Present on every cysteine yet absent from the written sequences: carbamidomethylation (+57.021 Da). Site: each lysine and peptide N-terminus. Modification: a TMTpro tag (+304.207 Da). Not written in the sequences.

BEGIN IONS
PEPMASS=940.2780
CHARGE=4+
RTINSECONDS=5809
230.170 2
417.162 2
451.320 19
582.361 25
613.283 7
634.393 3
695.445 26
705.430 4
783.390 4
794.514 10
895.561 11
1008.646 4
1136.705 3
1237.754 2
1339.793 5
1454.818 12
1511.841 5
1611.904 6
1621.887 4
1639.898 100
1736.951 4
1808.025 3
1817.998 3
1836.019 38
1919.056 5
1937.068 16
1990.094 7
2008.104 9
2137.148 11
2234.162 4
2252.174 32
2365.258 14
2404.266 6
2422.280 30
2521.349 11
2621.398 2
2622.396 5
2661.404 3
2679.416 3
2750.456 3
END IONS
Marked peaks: TAED internal at 417.16 | y1 at 451.32 | y2 at 582.36 | PVTAED internal at 613.28 | b3 at 634.39 | y3 at 695.45 | b4 at 705.43 | y4 at 794.51 | y5 at 895.56 | y6 at 1008.65 | y8 at 1136.71 | y9 at 1237.75 | b7 at 1339.79 | b8 at 1454.82 | b9 at 1511.84 | a10 at 1611.90 | b10-H2O at 1621.89 | b10 at 1639.90 | b11 at 1736.95 | a12 at 1808.03 | b12-H2O at 1818.00 | b12 at 1836.02 | b13-H2O at 1919.06 | b13 at 1937.07 | b14-H2O at 1990.09 | b14 at 2008.10 | b15 at 2137.15 | b16-H2O at 2234.16 | b16 at 2252.17 | b17 at 2365.26 | b18-H2O at 2404.27 | b18 at 2422.28 | b19 at 2521.35 | b20 at 2622.40 | b21-H2O at 2661.40 | b21 at 2679.42 | b22 at 2750.46
Assignment: MVVASDKDGQPVTAEDLGVTGALTVLMK [99%]
Share of listed intensity explained: 98%
Backbone bonds with an ion: 23 of 27
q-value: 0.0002

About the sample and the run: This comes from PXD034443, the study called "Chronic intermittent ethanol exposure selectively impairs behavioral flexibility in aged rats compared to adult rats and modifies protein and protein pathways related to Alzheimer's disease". In terms of species, the sample is from Rattus norvegicus. The sample: material: hippocampus; time: young adult (8 weeks old at start); tmt mix: ethanol gavage and water gavage rats; fraction: 11. Proteins were cut into peptides with trypsin. Instrument = Q Exactive HF.